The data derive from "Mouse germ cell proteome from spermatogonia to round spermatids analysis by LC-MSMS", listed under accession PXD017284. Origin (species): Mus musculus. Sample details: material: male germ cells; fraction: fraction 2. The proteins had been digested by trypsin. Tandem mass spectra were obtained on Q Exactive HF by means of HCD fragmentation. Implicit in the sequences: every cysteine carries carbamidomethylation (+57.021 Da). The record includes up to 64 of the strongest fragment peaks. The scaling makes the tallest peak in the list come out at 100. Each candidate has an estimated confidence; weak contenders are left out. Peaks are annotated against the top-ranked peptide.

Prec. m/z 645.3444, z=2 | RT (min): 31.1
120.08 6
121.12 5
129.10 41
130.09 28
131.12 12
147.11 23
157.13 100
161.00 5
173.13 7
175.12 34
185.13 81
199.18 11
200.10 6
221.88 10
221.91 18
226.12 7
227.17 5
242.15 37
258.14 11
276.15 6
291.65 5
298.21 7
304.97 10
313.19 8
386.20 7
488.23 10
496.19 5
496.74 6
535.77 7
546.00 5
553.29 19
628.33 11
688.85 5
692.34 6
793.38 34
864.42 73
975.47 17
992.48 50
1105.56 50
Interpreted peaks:
- y1, 147.11
- y5, 692.34
- y6, 793.38
- y7, 864.42
- y8, 992.48
- y8++, 496.74
- y9, 1105.56
- y9++, 553.29
- b2, 185.13
- b3, 298.21
- y1-H2O, 129.10
- y1-NH3, 130.09
- y2-H2O, 258.14
- y8-NH3++, 488.23
- a2, 157.13
- internal IL-CO, 199.18
- internal QA, 200.10
- internal IL, 227.17
- internal LQ, 242.15
- internal LQA, 313.19
Putative peptide: AILQATMREEK (confident)
Mods: none; Molecular formula: C54H96N16O18S; Error: -5.2 ppm; Explained intensity: 77%; Backbone bonds with an ion: 6 of 10; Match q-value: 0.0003; From protein: Aminoacyl tRNA synthase complex-interacting multifunctional protein 1 (Aimp1, P31230); Location: 36-46; Precursor neutral mass: 1288.674 Da; Order not shown by the fragments: A1-I2, M7-E10